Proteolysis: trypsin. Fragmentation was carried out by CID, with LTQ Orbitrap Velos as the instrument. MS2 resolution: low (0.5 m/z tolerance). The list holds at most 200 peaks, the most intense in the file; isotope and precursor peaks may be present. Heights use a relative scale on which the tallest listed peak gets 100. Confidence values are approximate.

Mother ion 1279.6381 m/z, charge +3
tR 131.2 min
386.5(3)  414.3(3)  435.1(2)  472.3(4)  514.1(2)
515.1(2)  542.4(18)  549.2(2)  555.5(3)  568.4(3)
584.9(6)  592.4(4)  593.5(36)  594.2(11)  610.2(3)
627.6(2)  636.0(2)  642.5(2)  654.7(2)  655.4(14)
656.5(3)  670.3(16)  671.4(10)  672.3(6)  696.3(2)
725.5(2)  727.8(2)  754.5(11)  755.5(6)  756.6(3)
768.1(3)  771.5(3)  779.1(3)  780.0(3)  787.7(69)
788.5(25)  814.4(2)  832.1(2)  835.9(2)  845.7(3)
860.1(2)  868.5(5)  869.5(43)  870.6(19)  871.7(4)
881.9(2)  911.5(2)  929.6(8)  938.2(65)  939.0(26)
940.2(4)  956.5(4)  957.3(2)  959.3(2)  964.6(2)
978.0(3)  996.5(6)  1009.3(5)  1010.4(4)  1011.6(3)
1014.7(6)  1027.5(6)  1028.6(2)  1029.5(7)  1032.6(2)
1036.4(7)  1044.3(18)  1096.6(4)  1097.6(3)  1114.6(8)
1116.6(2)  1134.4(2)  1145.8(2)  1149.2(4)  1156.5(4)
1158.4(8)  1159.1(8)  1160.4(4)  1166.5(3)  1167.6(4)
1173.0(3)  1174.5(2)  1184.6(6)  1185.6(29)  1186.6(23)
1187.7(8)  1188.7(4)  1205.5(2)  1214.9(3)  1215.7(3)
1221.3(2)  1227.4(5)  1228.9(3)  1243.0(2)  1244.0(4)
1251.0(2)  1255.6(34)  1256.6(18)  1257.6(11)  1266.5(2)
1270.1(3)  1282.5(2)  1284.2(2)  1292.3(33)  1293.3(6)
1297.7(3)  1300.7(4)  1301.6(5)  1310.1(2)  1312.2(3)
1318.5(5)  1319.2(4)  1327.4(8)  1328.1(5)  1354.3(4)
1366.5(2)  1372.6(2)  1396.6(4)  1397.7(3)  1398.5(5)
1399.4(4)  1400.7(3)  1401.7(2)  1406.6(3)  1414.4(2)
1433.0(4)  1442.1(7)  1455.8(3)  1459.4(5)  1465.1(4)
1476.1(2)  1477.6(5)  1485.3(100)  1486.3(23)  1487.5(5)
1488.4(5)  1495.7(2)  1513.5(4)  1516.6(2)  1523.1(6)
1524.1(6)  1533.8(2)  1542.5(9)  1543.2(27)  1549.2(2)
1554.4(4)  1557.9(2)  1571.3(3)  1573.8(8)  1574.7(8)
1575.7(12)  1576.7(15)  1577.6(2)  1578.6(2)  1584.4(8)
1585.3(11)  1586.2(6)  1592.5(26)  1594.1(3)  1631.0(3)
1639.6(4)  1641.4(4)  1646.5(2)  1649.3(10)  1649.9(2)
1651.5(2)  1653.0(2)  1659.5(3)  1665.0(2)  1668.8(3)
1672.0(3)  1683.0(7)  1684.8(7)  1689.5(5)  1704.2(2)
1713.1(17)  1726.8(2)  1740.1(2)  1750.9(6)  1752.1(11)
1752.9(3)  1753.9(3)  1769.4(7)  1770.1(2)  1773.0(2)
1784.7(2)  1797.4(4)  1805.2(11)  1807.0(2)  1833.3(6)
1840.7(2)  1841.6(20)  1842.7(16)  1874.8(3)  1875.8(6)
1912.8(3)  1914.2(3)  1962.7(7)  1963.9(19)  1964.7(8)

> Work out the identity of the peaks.
mz,ion
670.3,y6
1027.5,y7
1114.6,y8
1185.6,y9
593.5,y9²⁺
1300.7,y10
1573.8,y12
787.7,y12²⁺
938.2,y14²⁺
1044.3,y16²⁺
1158.4,y17²⁺
1243.0,y19²⁺
1542.5,y24²⁺
414.3,b2
542.4,b4
655.4,b5
754.5,b6
869.5,b7
956.5,b8
1184.6,b9
1255.6,b10
1750.9,b14
1096.6,y8-H2O
1575.7,b24-NH3²⁺ or b24-H2O²⁺
656.5,b5 isotope
755.5,b6 isotope
870.6,b7 isotope
957.3,b8 isotope
1028.6,y7 isotope
1186.6,y9 isotope
1256.6,b10 isotope
1574.7,y12 isotope

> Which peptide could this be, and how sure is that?
1. (+229.16)-ALGALVDSC(+125.05)APGLC(+125.05)PDWDSWDASK(+229.16)PVNNAR: 99%

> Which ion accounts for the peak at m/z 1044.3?
m/z 1044.3, ion y16²⁺, the last 16 residues (PDWDSWDASKPVNNAR), charge 2+.

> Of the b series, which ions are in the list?
b2, b4, b5, b6, b7, b8, b9, b10 and b14.